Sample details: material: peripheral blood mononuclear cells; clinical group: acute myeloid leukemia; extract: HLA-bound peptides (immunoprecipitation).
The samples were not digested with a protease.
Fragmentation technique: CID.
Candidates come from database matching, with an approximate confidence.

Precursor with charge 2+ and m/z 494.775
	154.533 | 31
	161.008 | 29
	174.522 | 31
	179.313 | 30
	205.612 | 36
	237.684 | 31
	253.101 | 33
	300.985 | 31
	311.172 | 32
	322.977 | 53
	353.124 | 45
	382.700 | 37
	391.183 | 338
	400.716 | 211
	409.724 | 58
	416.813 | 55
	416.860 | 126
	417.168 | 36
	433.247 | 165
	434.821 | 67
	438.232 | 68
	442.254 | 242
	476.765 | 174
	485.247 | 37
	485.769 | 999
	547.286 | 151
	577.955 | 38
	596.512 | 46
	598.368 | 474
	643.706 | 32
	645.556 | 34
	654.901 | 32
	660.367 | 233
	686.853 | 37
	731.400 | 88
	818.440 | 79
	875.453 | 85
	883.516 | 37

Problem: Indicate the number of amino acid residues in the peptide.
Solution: Peptide length = 10 residues.

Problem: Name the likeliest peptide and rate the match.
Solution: LGSALRPSTS
Estimated probability: 0.99

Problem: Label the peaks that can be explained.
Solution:
  485.769 precursor-H2O²⁺
  598.368 b6
  391.183 y4
  442.254 b9²⁺
  660.367 y6
  400.716 y8-H2O²⁺
  433.247 b9-H2O²⁺
  547.286 y5
  731.400 y7
  875.453 y9
  818.440 y8
  438.232 y9²⁺
  409.724 y8²⁺
  883.516 b9
  311.172 b4-H2O

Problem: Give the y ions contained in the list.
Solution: y4, y5, y6, y7, y8 and y9.

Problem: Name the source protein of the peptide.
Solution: Vimentin (VIM, P08670), residues 40 to 49.